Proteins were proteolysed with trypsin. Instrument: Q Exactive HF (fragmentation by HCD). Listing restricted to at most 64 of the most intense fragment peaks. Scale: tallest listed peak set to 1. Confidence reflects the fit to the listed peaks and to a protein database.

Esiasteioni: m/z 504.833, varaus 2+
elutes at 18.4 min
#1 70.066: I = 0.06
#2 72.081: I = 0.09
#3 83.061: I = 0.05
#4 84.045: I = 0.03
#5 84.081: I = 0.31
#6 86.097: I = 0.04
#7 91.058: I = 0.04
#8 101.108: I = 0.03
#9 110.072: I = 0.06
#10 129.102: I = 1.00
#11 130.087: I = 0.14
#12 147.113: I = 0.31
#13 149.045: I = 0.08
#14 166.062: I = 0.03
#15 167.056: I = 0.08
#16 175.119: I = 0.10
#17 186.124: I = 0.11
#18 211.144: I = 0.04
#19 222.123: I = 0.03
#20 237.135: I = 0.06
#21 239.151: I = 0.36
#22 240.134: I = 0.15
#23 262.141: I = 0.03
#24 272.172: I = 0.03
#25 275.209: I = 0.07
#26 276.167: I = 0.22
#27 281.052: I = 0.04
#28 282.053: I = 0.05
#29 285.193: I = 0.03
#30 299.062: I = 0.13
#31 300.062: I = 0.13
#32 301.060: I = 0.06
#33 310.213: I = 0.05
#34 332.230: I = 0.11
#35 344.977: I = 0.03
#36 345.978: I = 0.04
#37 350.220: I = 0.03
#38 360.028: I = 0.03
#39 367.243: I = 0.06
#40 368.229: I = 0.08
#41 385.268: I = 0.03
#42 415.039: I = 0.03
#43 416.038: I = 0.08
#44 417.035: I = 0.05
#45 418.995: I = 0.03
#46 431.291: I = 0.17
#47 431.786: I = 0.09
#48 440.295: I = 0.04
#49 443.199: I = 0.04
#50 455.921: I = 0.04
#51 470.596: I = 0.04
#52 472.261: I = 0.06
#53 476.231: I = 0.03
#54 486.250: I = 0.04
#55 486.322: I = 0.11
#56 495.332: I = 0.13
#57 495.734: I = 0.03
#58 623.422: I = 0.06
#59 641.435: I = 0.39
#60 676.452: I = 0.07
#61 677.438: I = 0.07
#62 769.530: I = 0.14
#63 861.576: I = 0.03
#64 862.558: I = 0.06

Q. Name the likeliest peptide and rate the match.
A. [Gln->pyro-Glu]-QKKPLVGKK (99%)

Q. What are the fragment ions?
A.
70.066  imm. P
72.081  imm. V
84.045  a(1)
84.081  imm. K-NH3
86.097  imm. L/I
101.108  imm. K
129.102  y(1)-H2O
130.087  y(1)-NH3
147.113  y(1)
222.123  b(2)-H2O
240.134  b(2)
275.209  y(2)
285.193  internal-VGK
310.213  internal-PLV
332.230  y(3)
350.220  b(3)-H2O
368.229  b(3)
385.268  y(7)^2
431.291  y(4)
431.786  b(8)^2
495.332  internal-PLVGK
641.435  y(6)
677.438  b(6)
769.530  y(7)
862.558  b(8)

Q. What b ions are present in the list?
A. b2, b3, b6 and b8.

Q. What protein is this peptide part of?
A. Large ribosomal subunit protein uL4 (RPL4, P36578), residues 392 to 400.